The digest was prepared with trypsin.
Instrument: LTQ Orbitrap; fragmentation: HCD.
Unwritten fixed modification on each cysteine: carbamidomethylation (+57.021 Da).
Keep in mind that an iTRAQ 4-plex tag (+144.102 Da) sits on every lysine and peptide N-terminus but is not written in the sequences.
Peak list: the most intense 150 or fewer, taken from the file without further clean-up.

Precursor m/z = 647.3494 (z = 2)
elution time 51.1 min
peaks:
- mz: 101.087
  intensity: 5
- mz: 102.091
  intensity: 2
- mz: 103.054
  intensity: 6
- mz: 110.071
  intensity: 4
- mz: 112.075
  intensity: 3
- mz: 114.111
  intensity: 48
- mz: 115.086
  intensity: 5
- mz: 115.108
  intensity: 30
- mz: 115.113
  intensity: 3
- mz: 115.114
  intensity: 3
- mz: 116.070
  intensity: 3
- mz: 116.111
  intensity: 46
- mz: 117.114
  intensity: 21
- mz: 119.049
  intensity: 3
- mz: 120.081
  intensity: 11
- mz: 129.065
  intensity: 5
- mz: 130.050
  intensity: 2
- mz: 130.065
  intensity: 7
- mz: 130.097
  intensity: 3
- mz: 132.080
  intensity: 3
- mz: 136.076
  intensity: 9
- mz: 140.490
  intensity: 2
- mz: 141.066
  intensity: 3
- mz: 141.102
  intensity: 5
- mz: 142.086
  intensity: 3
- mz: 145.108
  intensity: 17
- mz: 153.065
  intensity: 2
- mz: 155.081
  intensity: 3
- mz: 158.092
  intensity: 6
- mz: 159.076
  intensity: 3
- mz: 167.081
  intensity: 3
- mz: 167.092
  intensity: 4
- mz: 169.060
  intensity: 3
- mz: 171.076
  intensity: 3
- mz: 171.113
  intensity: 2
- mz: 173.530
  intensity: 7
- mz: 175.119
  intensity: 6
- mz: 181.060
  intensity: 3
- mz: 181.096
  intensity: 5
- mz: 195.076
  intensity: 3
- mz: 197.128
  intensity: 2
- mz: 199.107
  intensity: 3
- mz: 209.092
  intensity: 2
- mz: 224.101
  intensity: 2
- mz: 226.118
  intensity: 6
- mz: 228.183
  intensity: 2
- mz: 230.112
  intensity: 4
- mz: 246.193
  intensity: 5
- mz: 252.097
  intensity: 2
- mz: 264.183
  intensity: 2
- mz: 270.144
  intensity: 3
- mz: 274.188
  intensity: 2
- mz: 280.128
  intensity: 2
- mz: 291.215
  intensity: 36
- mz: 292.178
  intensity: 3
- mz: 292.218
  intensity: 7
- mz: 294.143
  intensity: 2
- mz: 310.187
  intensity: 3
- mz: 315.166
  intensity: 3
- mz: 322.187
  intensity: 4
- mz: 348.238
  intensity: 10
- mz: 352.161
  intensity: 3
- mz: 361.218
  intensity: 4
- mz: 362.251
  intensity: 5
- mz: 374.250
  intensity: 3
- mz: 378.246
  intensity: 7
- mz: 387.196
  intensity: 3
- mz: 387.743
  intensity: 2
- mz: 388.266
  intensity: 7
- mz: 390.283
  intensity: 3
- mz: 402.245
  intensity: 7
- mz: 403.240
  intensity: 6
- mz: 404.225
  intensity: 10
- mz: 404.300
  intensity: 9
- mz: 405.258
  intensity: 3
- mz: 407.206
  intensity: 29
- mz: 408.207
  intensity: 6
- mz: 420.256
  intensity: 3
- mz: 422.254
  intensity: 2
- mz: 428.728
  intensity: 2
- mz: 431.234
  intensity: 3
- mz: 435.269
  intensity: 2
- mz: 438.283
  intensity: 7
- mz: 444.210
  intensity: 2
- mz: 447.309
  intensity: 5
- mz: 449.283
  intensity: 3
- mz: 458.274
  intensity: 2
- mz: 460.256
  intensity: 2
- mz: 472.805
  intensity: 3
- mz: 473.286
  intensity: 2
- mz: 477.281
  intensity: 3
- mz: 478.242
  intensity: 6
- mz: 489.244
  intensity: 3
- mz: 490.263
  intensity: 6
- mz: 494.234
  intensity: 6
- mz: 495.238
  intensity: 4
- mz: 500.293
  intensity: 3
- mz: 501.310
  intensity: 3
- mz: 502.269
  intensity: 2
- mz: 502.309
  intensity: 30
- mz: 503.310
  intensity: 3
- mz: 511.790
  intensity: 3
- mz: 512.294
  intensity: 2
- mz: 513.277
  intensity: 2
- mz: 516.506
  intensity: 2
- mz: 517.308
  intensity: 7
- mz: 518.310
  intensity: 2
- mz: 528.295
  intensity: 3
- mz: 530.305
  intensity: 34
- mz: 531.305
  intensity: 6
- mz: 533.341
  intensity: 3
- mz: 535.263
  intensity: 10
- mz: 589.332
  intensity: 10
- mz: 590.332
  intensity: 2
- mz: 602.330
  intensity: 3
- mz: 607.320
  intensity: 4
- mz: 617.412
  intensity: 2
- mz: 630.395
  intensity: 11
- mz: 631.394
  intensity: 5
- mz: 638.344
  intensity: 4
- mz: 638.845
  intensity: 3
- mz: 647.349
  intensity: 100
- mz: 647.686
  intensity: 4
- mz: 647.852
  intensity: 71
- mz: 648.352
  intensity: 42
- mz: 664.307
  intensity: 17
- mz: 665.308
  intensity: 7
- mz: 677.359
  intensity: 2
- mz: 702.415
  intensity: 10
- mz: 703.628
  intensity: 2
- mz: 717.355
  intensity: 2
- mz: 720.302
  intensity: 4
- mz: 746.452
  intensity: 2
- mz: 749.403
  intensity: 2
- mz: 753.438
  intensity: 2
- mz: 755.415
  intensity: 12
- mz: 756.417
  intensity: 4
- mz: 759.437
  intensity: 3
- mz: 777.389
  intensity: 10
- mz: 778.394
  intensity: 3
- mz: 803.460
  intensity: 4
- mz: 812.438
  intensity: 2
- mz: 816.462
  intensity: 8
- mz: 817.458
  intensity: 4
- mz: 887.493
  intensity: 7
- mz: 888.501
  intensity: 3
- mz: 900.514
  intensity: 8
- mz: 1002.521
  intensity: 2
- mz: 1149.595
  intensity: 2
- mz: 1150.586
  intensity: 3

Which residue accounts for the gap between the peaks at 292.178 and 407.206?
The two peaks differ by 115.028; this matches aspartate (D), residue mass 115.027.

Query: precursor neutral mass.
1292.684 Da = 2 × (m/z − 1.00728).

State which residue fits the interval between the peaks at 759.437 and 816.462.
Subtraction gives 57.025, which matches the residue mass of glycine (G) (57.021).

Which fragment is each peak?
175.119 y1+ +R, 404.225 y3+ +TQ, 517.308 y4+ +I, 630.395 y5+ +L, 759.437 y6+ +E, 816.462 y7+ +G, 887.493 y8+ +A, 1002.521 y9+ +D, 292.178 b1+ +F, 407.206 b2+ +D, 478.242 b3+ +A, 535.263 b4+ +G, 664.307 b5+ +E, 777.389 b6+ +L, 158.092 y1-NH3+, 387.196 y3-NH3+, 264.183 a1+, 638.344 p-H2O++, 647.349 p++, 120.081 F immonium, 145.108 tag ion, 114.111 reporter ion, 115.108 reporter ion, 115.113 reporter ion, 115.114 reporter ion, 116.111 reporter ion, 117.114 reporter ion, 408.207 b2+ 13C, 518.310 y4+ 13C, 631.394 y5+ 13C, 638.845 p-H2O++ 13C, 647.852 p++ 13C, 648.352 p++ 13C2, 665.308 b5+ 13C, 778.394 b6+ 13C, 817.458 y7+ 13C, 888.501 y8+ 13C

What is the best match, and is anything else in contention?
  FDAGELITQR - 99%

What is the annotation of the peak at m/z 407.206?
m/z 407.206 represents b2+, namely the first 2 residues (FD), charge 1+.

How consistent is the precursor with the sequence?
Theoretical m/z 647.3496; mass error -0.3 ppm.

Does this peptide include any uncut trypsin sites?
Count: 0.